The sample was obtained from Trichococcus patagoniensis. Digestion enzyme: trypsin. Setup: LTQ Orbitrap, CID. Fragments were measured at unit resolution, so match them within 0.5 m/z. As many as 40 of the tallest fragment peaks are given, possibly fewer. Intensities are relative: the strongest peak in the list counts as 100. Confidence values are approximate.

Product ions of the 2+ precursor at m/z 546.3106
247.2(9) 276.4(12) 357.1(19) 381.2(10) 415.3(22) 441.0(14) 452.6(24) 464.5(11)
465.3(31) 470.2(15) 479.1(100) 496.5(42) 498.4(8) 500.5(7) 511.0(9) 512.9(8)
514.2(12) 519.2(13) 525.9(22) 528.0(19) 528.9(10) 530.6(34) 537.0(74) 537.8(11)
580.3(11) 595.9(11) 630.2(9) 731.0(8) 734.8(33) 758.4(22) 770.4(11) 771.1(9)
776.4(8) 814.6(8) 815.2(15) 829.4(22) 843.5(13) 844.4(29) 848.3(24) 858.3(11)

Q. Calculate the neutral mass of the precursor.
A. The expression (m/z − 1.00728) × 2 evaluates to 1090.607 Da.

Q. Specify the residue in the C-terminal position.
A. Lysine [K].

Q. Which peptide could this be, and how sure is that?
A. VYAKTGDIPK
Est. probability: 0.99
Alternative assignments: nothing close

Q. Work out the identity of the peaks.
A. p-H2O(2+) at 537.0; y9(2+) at 496.5; b8 at 848.3; y8 at 829.4; y7 at 758.4; y8(2+) at 415.3; y3 at 357.1; y6 at 630.2

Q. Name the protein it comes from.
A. Small ribosomal subunit protein uS8 (rpsH, A0A2T5IPA9), residues 87 to 96.